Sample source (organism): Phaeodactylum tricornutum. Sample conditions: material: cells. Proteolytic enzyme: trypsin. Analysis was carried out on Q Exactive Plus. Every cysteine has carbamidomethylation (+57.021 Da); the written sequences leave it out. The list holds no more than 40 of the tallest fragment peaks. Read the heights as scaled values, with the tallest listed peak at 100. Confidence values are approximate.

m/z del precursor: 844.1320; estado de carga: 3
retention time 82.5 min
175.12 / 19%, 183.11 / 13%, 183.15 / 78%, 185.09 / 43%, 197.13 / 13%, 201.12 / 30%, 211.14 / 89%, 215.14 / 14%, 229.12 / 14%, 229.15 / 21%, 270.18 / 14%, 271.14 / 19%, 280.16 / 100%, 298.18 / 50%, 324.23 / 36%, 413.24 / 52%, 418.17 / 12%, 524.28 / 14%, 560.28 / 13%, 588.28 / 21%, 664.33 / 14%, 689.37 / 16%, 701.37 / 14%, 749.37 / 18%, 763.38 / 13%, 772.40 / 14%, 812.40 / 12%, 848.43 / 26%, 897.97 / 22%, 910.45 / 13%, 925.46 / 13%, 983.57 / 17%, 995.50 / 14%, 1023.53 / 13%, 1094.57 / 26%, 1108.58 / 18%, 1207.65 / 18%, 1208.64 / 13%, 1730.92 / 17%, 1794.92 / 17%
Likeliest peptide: AAQM[+15.9949]GILALM[+15.9949]VHEQLGVPIIPSLP
Confidence in the match: fairly high
PTMs: oxidation on M4 and oxidation on M10; Elemental formula: C114H192N28O32S2; Monoisotopic mass: 2529.3699 Da; Precursor mass error: +1.7 ppm; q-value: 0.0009; Protein: Uncharacterized protein (PTTT1_LOCUS15334, A0A8J9T9Z0); Position in protein: 134-157; Taxon: Phaeodactylum tricornutum; Order taken from the database: A1-Q3, G5-I6, L9-Q14, L15-G16, P18-I20, P21-S22, L23-P24
Fragment assignments: 229.15 is y2; 413.24 is y4; 271.14 is b3; 418.17 is b4; 588.28 is b6; 701.37 is b7; 772.40 is b8; 763.38 is b14²⁺; 848.43 is b16²⁺; 1794.92 is b17; 897.97 is b17²⁺; 211.14 is y2-H2O; 298.18 is y3-H2O; 524.28 is b6-CH4SO; 1730.92 is b17-CH4SO; 560.28 is a6; 270.18 is LGV internal; 324.23 is PII internal